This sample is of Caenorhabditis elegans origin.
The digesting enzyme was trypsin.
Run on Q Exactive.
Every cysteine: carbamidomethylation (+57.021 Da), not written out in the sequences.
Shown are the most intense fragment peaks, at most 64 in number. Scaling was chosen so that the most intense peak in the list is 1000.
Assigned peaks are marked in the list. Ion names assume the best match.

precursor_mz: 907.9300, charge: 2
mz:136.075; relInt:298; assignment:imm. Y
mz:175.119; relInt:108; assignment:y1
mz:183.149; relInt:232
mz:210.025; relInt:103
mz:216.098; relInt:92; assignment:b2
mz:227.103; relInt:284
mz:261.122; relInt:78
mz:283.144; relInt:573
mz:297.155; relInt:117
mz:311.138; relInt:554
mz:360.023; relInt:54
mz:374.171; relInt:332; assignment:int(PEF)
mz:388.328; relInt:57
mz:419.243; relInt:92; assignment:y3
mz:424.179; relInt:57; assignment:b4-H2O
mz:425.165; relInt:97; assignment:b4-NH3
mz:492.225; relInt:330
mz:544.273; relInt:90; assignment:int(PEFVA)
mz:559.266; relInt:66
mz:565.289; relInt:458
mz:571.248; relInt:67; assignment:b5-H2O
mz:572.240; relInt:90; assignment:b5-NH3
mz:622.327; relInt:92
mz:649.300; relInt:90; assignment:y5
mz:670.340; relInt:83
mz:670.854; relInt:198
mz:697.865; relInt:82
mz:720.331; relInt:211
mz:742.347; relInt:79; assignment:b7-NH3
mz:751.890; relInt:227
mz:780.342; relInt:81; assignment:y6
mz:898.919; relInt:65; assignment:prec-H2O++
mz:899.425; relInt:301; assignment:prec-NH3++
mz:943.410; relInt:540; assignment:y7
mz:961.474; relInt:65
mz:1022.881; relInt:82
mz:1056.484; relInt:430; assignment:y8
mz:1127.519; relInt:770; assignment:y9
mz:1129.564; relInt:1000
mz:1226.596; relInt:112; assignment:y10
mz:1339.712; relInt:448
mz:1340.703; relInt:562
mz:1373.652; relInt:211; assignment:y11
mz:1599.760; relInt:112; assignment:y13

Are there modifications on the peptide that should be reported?
No reportable modification.

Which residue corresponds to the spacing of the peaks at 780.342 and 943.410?
The two peaks differ by 163.068; this matches tyrosine (Y), residue mass 163.063.

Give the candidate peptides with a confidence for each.
QSPEFVALYMDDMLR (0.99)
Further peaks fit a co-eluting peptide: YFYPLPAQIIDGMER/2 at m/z 906.95, with b2 311.14, y4 492.23, y6 720.33, y8 961.47, y10 1129.56, y12 1339.71